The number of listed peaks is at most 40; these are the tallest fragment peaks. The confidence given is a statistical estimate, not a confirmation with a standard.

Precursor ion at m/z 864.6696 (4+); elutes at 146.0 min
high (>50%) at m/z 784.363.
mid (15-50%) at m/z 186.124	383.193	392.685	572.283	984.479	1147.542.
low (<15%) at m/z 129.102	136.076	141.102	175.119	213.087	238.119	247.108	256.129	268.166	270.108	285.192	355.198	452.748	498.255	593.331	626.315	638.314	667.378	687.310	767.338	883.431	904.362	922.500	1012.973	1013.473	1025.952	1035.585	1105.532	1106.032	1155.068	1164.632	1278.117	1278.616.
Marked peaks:
ion	m/z
y1 +R	175.119
y4 +SYF	572.283
y5 +D	687.310
y6 +P	784.363
y6^2+	392.685
y7 +V	883.431
y8 +T	984.479
y9 +Y	1147.542
y16^2+	1025.952
b1 +(cam)-K	186.124
b2 +V	285.192
b6	667.378
b9 +PSA	922.500
b10 +L	1035.585
b11 +E	1164.632
b19^2+	1105.532
b20^2+ +V	1155.068
y6-17	767.338
b2-17	268.166
b9-18^2+	452.748
b22-18^2+	1278.117
b22-17^2+	1278.616
int. PD	213.087
int. PSA-18	238.119
int. PSA	256.129
int. PDG	270.108
int. GLPS	355.198
int. PDGL	383.193
int. PSALE	498.255
int. PSALEQ	626.315
Imm-Y	136.076
b19^2+ iso1	1106.032
Candidates, best first:
1. (cam)-KVPDGLPSALEQLYM(ox)EHNNVYTVPDSYFR, leaning, 70%
2. K(cam)VPDGLPSALEQLYM(ox)EHNNVYTVPDSYFR, doubtful, 15%
Neutral mass: 3454.649 Da

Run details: Organism of origin: Homo sapiens. Conditions of this sample: material: intervertebral disc; extract: 4M guanidine hydrochloride extract, tryptic peptides; fraction: high pH reversed-phase fraction 2. The peptides result from digestion with trypsin. Spectra were recorded on Orbitrap Fusion Lumos using HCD fragmentation.